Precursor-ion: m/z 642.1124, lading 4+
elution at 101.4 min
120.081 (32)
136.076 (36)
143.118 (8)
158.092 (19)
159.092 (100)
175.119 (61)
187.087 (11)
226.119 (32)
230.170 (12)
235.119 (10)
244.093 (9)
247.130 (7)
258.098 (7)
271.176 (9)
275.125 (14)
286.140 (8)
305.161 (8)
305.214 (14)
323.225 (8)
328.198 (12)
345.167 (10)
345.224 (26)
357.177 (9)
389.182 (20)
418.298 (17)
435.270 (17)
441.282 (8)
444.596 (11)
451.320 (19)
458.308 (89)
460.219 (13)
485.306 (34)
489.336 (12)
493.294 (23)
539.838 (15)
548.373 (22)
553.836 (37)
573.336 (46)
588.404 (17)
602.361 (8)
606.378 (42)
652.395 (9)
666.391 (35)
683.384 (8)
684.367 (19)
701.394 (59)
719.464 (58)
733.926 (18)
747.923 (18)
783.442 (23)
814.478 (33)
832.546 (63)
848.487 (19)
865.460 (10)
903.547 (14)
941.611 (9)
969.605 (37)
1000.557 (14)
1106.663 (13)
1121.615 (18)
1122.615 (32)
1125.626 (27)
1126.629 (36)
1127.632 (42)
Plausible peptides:
* (tmtpro)-STLLIHHPQYAWLQDLGLR [high]
PTMs: a TMTpro tag on the N-terminus
Elemental formula: C113[13C]7H186N30[15N]2O30
Theoretical neutral mass: 2564.4188 Da
Precursor error: +0.7 ppm
Backbone bonds with an ion: 16 of 18
Protein: Alpha-aminoadipic semialdehyde dehydrogenase (Aldh7a1, Q64057)
Precursor neutral mass: 2564.420 Da
Annotated peaks:
| m/z | ion |
|---|---|
| 175.119 | y1 |
| 345.224 | y3 |
| 458.308 | y4 |
| 573.336 | y5 |
| 701.394 | y6 |
| 814.478 | y7 |
| 1000.557 | y8 |
| 493.294 | b2 |
| 606.378 | b3 |
| 719.464 | b4 |
| 832.546 | b5 |
| 969.605 | b6 |
| 485.306 | b6++ |
| 1106.663 | b7 |
| 553.836 | b7++ |
| 602.361 | b8++ |
| 666.391 | b9++ |
| 444.596 | b9+++ |
| 747.923 | b10++ |
| 783.442 | b11++ |
| 158.092 | y1-NH3 |
| 271.176 | y2-NH3 |
| 328.198 | y3-NH3 |
| 441.282 | y4-NH3 |
| 683.384 | y6-H2O |
| 684.367 | y6-NH3 |
| 941.611 | a6 |
| 226.119 | internal PQ |
| 235.119 | internal HP |
| 244.093 | internal QD |
| 247.130 | internal HH-CO |
| 275.125 | internal HH |
| 286.140 | internal DLG |
| 357.177 | internal LQD |
| 389.182 | internal PQY |
| 460.219 | internal PQYA |
| 136.076 | imm(Y) |
| 159.092 | imm(W) |
| 305.214 | intact tag |

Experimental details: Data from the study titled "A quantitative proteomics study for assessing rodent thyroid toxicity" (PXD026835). Organism(s): Rattus norvegicus. Experimental condition: strain: Wistar (RjHan:WI), male; material: liver; fraction: 1. Cleaved with trypsin. Mass spectrometer: Q Exactive HF. Fragmentation method: HCD.